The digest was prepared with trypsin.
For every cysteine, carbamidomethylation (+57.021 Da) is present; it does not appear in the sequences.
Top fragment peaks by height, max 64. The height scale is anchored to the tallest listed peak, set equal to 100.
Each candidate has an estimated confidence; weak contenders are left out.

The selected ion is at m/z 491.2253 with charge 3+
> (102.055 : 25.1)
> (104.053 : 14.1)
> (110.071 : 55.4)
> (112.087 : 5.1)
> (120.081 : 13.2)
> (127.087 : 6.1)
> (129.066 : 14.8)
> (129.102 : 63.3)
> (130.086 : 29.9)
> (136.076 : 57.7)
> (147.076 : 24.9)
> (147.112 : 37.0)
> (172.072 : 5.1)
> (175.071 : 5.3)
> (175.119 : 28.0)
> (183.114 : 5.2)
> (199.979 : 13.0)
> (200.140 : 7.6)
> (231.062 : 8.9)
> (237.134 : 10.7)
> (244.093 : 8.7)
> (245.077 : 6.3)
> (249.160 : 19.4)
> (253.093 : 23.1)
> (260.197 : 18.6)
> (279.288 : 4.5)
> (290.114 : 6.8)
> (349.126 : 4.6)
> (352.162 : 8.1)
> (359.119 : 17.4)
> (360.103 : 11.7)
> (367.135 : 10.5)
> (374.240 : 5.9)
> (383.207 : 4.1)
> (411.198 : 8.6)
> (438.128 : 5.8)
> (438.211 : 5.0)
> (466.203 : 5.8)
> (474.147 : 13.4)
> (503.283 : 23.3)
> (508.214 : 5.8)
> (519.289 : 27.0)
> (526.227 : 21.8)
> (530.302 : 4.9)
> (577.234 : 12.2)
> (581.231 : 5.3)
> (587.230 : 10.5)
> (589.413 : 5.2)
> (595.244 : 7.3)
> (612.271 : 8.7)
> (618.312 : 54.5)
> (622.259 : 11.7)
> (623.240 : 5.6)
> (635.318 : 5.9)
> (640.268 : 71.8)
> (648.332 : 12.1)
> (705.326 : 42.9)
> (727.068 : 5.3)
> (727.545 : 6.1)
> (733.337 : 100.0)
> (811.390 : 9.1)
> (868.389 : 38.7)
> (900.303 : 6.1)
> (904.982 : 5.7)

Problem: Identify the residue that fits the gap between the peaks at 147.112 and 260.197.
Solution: A gap of 113.085 fits leucine or isoleucine (L/I), residue mass 113.084.

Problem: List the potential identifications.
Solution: SSVHDNVDDENLK
Match probability: 99%

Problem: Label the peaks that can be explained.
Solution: Imm-E at 102.055 | Imm-H at 110.071 | y1-H2O at 129.102 | y1-NH3 at 130.086 | a2 at 147.076 | y1 at 147.112 | b2 at 175.071 | DD internal at 231.062 | VH internal at 237.134 | EN internal at 244.093 | DE internal at 245.077 | HD internal at 253.093 | y2 at 260.197 | VHD internal at 352.162 | DEN internal at 359.119 | DDE internal at 360.103 | HDN internal at 367.135 | y3 at 374.240 | a4 at 383.207 | b4 at 411.198 | VHDN internal at 466.203 | DDEN internal at 474.147 | y4 at 503.283 | b5-H2O at 508.214 | b5 at 526.227 | a6 at 612.271 | y5 at 618.312 | b6-H2O at 622.259 | b6-NH3 at 623.240 | b6 at 640.268 | y6 at 733.337

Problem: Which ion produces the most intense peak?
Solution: At m/z 733.337: y6, corresponding to the last 6 residues (DDENLK), charge 1+.